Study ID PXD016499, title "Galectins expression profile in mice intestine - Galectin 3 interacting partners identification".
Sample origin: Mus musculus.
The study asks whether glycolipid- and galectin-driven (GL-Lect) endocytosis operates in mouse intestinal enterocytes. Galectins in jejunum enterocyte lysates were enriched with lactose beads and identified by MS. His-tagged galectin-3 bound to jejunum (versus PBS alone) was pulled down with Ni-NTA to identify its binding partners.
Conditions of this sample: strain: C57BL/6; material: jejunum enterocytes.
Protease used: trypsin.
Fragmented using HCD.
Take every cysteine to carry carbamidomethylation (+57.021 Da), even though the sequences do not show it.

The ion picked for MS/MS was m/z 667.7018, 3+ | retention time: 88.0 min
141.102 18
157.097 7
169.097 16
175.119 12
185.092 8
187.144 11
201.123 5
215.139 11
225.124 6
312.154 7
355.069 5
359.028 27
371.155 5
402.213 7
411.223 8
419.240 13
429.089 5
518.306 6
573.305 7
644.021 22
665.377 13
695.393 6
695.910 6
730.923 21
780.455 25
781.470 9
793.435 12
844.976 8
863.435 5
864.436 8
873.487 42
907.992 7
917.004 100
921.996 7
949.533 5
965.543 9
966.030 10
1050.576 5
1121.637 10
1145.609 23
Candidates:
  APSGEVAIRDIVQFVPFR [high]
Modified residues: none
Chemical formula: C92H145N25O25
Calculated mass: 2000.0843 Da
Explained intensity: 64%
Cleavages seen: 11 of 17
Protein: Copine-3 (Cpne3, Q8BT60)
Protein's organism: Mus musculus
Precursor neutral mass: 2000.084 Da
Residues the ladder does not order: A7-V12, P16-F17
What each peak is: a2 141.10, int(PS-CO) 157.10, b2 169.10, y1 175.12, int(PS) 185.09, int(PSGE) 371.16, y3-NH3 402.21, y3 419.24, y4 518.31, y17^3 644.02, y5 665.38, y12^2 730.92, y13^2 780.46, y6 793.44, y14^2 844.98, y15^2 873.49, y16-H2O^2 907.99, y16^2 917.00